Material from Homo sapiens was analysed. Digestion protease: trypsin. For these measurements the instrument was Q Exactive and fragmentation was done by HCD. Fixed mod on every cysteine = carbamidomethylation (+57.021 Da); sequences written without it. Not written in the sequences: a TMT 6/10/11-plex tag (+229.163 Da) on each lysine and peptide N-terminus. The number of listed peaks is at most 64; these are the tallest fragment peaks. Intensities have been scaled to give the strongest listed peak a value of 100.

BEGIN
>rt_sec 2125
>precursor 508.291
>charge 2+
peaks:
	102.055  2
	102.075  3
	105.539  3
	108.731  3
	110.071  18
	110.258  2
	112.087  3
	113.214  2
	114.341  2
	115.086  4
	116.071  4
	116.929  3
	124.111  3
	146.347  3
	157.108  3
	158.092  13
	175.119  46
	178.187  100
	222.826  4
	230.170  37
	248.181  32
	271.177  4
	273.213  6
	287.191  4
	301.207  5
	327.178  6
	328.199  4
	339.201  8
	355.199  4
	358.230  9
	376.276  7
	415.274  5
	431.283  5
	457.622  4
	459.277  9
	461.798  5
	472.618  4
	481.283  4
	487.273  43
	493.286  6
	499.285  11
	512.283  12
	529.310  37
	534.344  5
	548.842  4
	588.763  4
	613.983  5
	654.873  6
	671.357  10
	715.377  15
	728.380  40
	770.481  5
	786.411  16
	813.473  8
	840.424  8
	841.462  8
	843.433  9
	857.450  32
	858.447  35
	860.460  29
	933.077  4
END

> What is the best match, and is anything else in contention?
AGEPSGLR - very likely

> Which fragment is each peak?
175.119 [y(1)+] | 529.310 [y(5)+] | 715.377 [y(7)+] | 301.207 [b(1)+] | 358.230 [b(2)+] | 487.273 [b(3)+] | 671.357 [b(5)+] | 728.380 [b(6)+] | 841.462 [b(7)+] | 157.108 [y(1)-H2O+] | 158.092 [y(1)-NH3+] | 271.177 [y(2)-NH3+] | 328.199 [y(3)-NH3+] | 512.283 [y(5)-NH3+] | 273.213 [a(1)+] | 459.277 [a(3)+] | 813.473 [a(7)+] | 499.285 [prec-H2O++] | 355.199 [int PSGL] | 102.055 [imm E] | 112.087 [imm R-NH3] | 230.170 [whole tag]